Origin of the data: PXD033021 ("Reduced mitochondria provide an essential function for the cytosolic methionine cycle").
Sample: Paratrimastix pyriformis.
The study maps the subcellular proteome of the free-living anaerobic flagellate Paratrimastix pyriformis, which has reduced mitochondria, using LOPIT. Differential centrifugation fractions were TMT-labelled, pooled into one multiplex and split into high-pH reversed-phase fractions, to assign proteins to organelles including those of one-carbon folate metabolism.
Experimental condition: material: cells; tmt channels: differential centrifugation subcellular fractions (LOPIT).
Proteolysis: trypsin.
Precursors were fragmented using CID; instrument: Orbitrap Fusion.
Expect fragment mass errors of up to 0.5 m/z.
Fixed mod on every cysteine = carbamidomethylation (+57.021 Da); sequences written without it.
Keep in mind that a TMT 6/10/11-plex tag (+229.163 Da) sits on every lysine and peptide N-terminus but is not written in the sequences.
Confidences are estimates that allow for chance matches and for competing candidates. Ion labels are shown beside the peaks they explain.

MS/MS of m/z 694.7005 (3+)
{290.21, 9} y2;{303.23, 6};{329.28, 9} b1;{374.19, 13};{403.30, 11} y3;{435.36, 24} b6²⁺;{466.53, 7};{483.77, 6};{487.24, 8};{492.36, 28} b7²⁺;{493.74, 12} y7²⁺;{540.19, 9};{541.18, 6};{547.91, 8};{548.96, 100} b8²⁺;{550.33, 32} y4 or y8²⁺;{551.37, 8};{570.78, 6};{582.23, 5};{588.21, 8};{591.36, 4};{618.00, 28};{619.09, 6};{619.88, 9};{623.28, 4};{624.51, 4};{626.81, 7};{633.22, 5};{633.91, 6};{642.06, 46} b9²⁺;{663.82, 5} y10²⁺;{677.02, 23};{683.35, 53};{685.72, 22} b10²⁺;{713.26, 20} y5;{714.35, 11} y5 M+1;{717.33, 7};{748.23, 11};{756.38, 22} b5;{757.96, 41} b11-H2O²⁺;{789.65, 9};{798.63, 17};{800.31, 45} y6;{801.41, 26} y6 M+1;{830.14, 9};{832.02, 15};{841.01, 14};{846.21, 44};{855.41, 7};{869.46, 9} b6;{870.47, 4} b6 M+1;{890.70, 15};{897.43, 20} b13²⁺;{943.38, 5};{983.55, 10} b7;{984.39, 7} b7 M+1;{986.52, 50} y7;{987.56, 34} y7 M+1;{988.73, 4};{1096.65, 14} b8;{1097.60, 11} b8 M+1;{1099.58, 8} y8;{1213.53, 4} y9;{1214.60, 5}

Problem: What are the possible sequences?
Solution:
* VPDTNLNLWSYFIDR (confident)

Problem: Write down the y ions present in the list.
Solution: y2, y3, y5, y6, y7, y8, y9 and y10.

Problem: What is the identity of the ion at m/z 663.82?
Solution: You are looking at y10²⁺ at m/z 663.82, which corresponds to the last 10 residues (LNLWSYFIDR), charge 2+.

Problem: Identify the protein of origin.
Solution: Dynein heavy chain 8 (PAPYR_5947, A0ABQ8ULL9), residues 2627 to 2641.